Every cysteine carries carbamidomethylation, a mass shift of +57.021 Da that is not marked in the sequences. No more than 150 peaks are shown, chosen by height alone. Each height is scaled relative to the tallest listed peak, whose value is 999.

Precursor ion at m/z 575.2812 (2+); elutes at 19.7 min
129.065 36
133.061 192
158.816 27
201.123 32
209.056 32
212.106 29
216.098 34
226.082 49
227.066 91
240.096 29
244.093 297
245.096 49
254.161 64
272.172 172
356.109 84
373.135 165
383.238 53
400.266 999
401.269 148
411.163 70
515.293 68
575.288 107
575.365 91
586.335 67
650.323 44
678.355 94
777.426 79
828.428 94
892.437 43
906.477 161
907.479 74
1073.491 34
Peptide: DQEVYDPRK - 99%
Modifications: none; Calculated monoisotopic mass: 1148.5462 Da; Mass error: +1.4 ppm; Observed mass: 1148.548 Da; Residues the ladder does not order: D1-Q2, P7-K9
Fragment matches: y3 400.27, y4 515.29, y5 678.36, y6 777.43, b2 244.09, b3 373.14, y3-NH3 383.24, b2-H2O 226.08, b2-NH3 227.07, b3-NH3 356.11, a2 216.10, internal PR 254.16, b2 13C 245.10, y3 13C 401.27

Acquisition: Protein cleavage by trypsin. Spectra were recorded on Q Exactive HF using HCD fragmentation.